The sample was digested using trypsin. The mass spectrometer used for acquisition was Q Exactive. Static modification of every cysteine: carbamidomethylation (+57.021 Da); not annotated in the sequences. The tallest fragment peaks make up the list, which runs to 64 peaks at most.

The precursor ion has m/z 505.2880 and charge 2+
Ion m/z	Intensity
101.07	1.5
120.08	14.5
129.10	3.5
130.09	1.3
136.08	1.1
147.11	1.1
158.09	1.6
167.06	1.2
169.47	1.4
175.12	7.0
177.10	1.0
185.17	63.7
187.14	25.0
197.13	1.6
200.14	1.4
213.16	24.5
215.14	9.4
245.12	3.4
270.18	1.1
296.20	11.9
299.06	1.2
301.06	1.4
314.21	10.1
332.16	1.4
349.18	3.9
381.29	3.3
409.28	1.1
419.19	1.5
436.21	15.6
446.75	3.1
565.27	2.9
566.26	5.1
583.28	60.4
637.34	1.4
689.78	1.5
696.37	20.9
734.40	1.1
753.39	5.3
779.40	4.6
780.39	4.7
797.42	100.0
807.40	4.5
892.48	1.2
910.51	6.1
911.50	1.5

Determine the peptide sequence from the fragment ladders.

The precursor, m/z 505.2880 with charge state 2+, has neutral mass 1008.561 Da.

Reading from the C-terminal end, the y series starts at water plus a proton (19.018):
y1 175.12: +156.10 = R
y3 349.18: +174.06 = a gap consistent with S + S
y4 436.21: +87.03 = S
y5 583.28: +147.07 = F
y6 696.37: +113.09 = L/I
y7 797.42: +101.05 = T
y8 910.51: +113.09 = L/I
Gap from the last y ion to MH+: 99.06 = V

b ladder as read from the N-terminus, with a proton (1.007) as the base:
b2 213.16: +212.15 = a mass that would fit L/I + V
b3 314.21: +101.05 = T

Partial sequence: VLTLFS<gap 174.06>R. L stands for leucine or isoleucine, which have the same mass.

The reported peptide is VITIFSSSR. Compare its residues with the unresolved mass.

SS accounts for the 174.06 gap (calc. 174.064).
Its calculated mass is 1008.560 Da, and the precursor gives 1008.561.

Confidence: firm, 99%
Annotated peaks: 797.42: y7 | 185.17: a2 | 583.28: y5 | 187.14: int. IT-CO | 213.16: b2 | 696.37: y6 | 436.21: y4 | 120.08: immonium F | 296.20: b3-H2O | 314.21: b3 | 215.14: int. IT | 175.12: y1 | 910.51: y8 | 566.26: y5-NH3 | 780.39: y7-NH3 | 779.40: y7-H2O | 349.18: y3 | 245.12: y2-NH3 | 446.75: y8-H2O^2+ | 565.27: y5-H2O | 197.13: int. IT-H2O | 158.09: y1-NH3 | 419.19: y4-NH3 | 332.16: y3-NH3 | 409.28: b4-H2O